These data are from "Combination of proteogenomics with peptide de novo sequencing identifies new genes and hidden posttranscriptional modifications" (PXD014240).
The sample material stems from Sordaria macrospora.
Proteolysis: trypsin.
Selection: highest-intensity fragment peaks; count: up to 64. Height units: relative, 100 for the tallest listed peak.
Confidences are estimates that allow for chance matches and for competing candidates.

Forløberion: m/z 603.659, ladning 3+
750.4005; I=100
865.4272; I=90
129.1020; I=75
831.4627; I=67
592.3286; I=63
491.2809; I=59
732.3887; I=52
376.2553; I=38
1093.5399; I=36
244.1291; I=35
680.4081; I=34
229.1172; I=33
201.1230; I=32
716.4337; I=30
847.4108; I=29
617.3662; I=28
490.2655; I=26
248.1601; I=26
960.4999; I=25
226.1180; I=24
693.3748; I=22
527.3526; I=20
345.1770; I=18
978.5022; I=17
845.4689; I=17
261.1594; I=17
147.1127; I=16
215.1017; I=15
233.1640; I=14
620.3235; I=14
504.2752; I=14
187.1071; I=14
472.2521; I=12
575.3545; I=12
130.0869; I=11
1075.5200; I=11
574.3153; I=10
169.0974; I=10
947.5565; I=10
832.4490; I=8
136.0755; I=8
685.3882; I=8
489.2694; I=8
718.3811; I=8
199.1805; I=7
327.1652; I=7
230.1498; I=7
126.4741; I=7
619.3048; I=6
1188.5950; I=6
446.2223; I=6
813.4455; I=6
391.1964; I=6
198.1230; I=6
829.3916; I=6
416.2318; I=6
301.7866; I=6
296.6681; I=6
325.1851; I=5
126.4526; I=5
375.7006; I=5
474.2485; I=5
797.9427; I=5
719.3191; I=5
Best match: VDKFLIDLDGTTN(deam)KTK
Est. probability: 98%
Modifications: deamidation on N13 | Formula: C80H133N19O28 | Cleavages seen: 12 of 15 | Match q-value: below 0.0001 | Source protein: Enolase (SMACR_00379, A0A8S8ZQ61) | Residues: 90-105 | Organism: Sordaria macrospora | Order not fixed by the main ion series: V1-D2, K3-F4
Marked peaks: 750.4005 y7+ | 865.4272 y8+ | 129.1020 y1-H2O+ | 831.4627 b7+ | 592.3286 y5+ | 491.2809 y4+ | 732.3887 y7-H2O+ | 376.2553 y3+ | 1093.5399 y10+ | 244.1291 DK internal | 229.1172 ID internal | 201.1230 ID-CO internal | 716.4337 b6+ | 847.4108 y8-H2O+ | 490.2655 b4+ | 248.1601 y2+ | 960.4999 y9-H2O+ | 693.3748 y6+ | 345.1770 TN(deam)K internal | 978.5022 y9+ | 261.1594 FL internal | 147.1127 y1+ | 215.1017 b2+ | 233.1640 FL-CO internal | 187.1071 a2+ | 472.2521 b4-H2O+ | 130.0869 y1-NH3+ | 1075.5200 y10-H2O+ | 574.3153 y5-H2O+ | 489.2694 FLID internal | 327.1652 TN(deam)K-H2O internal | 230.1498 y2-H2O+ | 1188.5950 y11-H2O+ | 446.2223 TTN(deam)K internal | 813.4455 b7-H2O+ | 391.1964 DKF internal | 416.2318 b7++ | 296.6681 y5++ | 325.1851 b3-H2O+ | 375.7006 y7++ | 474.2485 y4-NH3+ | 797.9427 y14++